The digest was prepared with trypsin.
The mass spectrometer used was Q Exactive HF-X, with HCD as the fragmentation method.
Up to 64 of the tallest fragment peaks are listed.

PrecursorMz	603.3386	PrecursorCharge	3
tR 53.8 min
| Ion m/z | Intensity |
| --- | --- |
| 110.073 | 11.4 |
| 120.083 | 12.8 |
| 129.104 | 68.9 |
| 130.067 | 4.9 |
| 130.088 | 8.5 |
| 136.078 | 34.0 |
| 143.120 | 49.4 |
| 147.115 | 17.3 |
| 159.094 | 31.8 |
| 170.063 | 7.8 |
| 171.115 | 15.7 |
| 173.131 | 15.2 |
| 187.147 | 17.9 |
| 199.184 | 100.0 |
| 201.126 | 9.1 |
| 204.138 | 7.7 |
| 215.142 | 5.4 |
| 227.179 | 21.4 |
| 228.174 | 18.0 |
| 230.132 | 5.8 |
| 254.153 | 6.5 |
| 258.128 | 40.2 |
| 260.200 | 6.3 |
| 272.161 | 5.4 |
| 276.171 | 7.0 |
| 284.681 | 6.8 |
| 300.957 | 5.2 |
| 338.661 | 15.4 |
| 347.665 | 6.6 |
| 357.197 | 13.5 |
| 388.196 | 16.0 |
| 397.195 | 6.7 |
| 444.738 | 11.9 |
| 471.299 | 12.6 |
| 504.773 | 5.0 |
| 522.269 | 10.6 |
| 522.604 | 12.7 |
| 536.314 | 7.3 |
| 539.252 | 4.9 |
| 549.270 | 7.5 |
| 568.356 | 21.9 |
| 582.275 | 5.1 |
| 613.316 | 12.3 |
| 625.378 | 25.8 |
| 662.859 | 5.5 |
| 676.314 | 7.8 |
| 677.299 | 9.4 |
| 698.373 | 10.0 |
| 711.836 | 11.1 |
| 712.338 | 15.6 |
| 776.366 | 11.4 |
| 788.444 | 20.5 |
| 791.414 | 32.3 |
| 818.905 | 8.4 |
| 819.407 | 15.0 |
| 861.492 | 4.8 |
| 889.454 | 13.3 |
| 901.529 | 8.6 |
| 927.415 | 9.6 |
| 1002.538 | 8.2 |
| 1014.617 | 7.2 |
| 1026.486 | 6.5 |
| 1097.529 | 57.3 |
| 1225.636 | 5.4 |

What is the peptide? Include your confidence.
1. LIWAVKPGYEDEFIK | 90%

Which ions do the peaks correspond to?
199.184 = a2, 129.104 = y1-18, 1097.529 = y9, 136.078 = Imm-Y, 791.414 = y13(2+), 159.094 = Imm-W, 227.179 = b2, 147.115 = y1, 357.197 = internal WAV, 120.083 = Imm-F, 613.316 = y10(2+), 698.373 = y12(2+), 130.088 = y1-17, 204.138 = y3(2+), 549.270 = y9(2+), 536.314 = y4, 260.200 = y2, 662.859 = y11(2+), 1225.636 = y10
Another precursor seems to contribute: QEALDHVLLYGPPGLGK, 3+, precursor 603.00. Ions: 471.299 = y5, 568.356 = y6, 625.378 = y7, 788.444 = y8, 901.529 = y9, 1014.617 = y10